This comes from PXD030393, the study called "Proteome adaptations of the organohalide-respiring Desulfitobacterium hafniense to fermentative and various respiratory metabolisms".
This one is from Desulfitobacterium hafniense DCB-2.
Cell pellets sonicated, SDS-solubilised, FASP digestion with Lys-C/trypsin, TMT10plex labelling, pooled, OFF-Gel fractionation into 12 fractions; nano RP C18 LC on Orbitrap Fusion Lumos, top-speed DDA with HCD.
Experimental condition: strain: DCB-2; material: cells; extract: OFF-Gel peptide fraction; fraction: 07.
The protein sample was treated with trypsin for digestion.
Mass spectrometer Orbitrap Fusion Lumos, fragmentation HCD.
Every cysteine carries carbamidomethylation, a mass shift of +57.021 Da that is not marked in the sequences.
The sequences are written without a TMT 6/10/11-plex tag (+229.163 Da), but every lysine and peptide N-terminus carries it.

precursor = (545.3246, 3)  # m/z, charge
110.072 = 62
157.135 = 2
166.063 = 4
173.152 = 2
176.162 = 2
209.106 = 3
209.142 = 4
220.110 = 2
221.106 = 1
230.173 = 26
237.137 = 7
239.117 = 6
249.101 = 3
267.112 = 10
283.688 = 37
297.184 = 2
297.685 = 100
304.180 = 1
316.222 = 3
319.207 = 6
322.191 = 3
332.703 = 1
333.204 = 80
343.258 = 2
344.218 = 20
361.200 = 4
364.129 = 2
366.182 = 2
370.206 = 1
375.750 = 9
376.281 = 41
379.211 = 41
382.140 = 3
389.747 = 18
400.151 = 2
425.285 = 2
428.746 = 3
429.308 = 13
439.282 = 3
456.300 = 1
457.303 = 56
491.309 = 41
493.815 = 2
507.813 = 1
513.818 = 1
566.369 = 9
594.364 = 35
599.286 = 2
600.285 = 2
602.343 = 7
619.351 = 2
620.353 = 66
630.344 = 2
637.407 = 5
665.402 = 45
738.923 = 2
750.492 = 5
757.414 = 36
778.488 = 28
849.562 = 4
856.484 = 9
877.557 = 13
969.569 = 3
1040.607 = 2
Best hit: NLHALVHEDK
Certainty: confident
Modifications: only the fixed ones
Chemical formula: C67[13C]8H122N18[15N]2O20
Monoisotopic mass: 1632.9353 Da
Precursor mass error: +10.2 ppm
Cleavages seen: 9 of 9
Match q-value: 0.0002
Protein match: Isoleucine--tRNA ligase (ileS, B8FT35)
Protein positions: 379-388
Precursor neutral mass: 1632.952 Da
Order not shown by the fragments: none
Ion assignments: 376.281 y1 | 491.309 y2 | 620.353 y3 | 757.414 y4 | 379.211 y4^2 | 856.484 y5 | 428.746 y5^2 | 969.569 y6 | 1040.607 y7 | 344.218 b1 | 457.303 b2 | 594.364 b3 | 297.685 b3^2 | 665.402 b4 | 333.204 b4^2 | 778.488 b5 | 389.747 b5^2 | 877.557 b6 | 439.282 b6^2 | 507.813 b7^2 | 602.343 y3-H2O | 370.206 y4-H2O^2 | 316.222 a1 | 429.308 a2 | 566.369 a3 | 637.407 a4 | 750.492 a5 | 849.562 a6 | 209.106 int HA | 209.142 int VH-CO | 237.137 int VH | 239.117 int HE-CO | 249.101 int HE-H2O | 267.112 int HE | 322.191 int LHA | 364.129 int HED-H2O | 366.182 int VHE | 382.140 int HED | 110.072 imm(H) | 230.173 tag ion